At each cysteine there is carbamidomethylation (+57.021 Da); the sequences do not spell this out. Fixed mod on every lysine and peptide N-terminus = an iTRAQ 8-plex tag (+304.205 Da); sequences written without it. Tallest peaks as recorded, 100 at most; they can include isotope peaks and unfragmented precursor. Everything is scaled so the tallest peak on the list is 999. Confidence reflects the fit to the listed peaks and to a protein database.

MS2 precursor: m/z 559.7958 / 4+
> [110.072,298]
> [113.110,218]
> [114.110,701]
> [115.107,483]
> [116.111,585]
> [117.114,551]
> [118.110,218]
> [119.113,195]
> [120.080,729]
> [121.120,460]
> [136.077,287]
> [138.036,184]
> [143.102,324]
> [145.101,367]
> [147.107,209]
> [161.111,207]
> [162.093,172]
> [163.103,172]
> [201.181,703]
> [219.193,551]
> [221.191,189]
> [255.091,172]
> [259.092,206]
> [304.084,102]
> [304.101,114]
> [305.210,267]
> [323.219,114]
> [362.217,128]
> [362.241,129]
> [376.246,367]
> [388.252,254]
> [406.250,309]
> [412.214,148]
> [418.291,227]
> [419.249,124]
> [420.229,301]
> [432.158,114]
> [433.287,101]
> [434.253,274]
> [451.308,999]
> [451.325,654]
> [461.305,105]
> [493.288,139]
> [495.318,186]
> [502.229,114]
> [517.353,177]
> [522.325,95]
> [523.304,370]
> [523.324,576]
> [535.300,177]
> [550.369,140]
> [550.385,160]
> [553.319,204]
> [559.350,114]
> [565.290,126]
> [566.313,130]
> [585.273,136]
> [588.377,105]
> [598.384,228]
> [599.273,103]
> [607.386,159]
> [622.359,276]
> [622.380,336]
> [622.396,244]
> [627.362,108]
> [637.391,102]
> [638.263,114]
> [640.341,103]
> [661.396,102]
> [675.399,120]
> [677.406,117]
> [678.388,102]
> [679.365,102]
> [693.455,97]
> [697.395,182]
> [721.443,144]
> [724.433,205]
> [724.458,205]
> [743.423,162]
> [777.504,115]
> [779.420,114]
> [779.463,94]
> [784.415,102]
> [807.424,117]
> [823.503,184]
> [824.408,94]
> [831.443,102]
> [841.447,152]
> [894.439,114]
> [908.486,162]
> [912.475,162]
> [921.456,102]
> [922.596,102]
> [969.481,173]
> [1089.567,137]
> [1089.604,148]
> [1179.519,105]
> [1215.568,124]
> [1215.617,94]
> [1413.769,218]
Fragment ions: 451.325 y1, 550.385 y2, 724.458 y4, 823.503 y5, 922.596 y6, 553.319 b2, 697.395 b4, 784.415 b5, 841.447 b6, 912.475 b7, 969.481 b8, 1215.568 b10, 622.359 b3-H2O, 679.365 b4-H2O, 113.110 tag reporter, 114.110 tag reporter, 115.107 tag reporter, 116.111 tag reporter, 117.114 tag reporter, 118.110 tag reporter, 119.113 tag reporter, 121.120 tag reporter
Putative peptide: TFSGSGAGMDVVVSSVK - fairly confident, 90%
Modified residues: only the fixed ones; Calculated mass: 2235.2030 Da; Explained intensity: 28%; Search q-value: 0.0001; Precursor neutral mass: 2235.154 Da

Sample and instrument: Sample: Arachis hypogaea. Experimental condition: run type: fraction series; material: shell; extract: high-pH reversed-phase peptide fraction; itraq channels: mixed treatment conditions. Proteins were cut into peptides with trypsin. Measured on TripleTOF 5600.